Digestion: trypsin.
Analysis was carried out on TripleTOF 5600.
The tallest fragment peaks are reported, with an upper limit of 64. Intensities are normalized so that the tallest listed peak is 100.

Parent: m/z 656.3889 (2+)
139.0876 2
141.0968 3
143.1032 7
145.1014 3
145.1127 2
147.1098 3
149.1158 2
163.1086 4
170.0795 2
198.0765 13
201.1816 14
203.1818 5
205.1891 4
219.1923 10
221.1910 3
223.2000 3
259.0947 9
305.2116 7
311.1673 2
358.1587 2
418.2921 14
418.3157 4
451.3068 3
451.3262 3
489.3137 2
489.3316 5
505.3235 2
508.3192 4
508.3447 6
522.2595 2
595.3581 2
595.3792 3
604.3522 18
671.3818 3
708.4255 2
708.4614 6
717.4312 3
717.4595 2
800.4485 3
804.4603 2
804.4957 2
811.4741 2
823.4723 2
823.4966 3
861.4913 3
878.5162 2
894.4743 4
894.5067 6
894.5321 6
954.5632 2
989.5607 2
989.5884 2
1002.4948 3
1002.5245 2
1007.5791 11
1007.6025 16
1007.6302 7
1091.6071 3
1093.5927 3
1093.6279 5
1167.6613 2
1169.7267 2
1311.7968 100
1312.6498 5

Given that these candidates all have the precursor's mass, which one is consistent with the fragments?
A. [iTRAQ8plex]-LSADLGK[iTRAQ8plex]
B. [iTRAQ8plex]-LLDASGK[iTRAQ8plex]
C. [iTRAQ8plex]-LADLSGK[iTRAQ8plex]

Answer: C
A count of matched b and y ions gives 7 for A, 8 for B and 12 for C.

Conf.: confident
Ions assigned: tag ion 305.21 | b(1) 418.29 | y(1) 451.33 | b(2) 489.33 | y(2) 508.34 | y(3) 595.38 | b(3) 604.35 | y(4) 708.46 | b(4) 717.43 | b(5) 804.46 | y(5) 823.47 | b(6) 861.49 | y(6) 894.53 | parent 1311.80